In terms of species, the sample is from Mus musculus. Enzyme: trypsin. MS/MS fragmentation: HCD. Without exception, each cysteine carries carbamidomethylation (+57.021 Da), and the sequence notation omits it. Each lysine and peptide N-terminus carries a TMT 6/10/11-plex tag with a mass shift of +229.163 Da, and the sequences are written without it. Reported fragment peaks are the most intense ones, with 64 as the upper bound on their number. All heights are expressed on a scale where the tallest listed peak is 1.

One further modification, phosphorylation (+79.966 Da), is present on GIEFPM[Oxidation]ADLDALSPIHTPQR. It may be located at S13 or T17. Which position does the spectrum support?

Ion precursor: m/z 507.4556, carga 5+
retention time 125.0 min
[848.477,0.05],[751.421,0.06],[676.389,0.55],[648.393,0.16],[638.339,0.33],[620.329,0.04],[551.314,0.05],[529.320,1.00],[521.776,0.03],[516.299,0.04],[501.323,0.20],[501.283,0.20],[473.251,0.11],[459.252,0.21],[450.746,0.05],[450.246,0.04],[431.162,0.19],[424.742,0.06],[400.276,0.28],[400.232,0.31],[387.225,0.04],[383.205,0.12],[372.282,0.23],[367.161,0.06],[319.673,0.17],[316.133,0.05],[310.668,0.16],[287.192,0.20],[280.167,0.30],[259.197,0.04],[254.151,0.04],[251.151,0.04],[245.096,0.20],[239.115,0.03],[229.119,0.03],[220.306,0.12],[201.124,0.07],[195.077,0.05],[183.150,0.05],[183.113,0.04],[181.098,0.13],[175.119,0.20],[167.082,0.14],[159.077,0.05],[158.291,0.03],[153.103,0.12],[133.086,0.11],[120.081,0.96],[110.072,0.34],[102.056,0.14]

The modified residue is S13: GIEFPM[Oxidation]ADLDALS[Phospho]PIHTPQR. Putting the modification on S13 matches y5^2 at 319.673, y4 at 501.283 and y5 at 638.339; putting it on T17 does not.

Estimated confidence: 99%
Peak annotations:
529.320	b3
120.081	F immonium
676.389	b4
110.072	H immonium
638.339	y5
400.232	y3
400.276	b2
372.282	a2
459.252	y8-98^2
287.192	b1
501.283	y4
245.096	int(PM[Oxidation])
501.323	a3
175.119	y1
431.162	int(PM[Oxidation]AD)
319.673	y5^2
648.393	a4
310.668	y5-18^2
102.056	E immonium
383.205	y3-17
201.124	int(DL-28)
751.421	y6
424.742	y7^2
316.133	int(PM[Oxidation]A)
551.314	y10-98^2
848.477	y7
620.329	y5-18
251.151	int(IH)
259.197	a1
239.115	int(HT)
229.119	int(DL)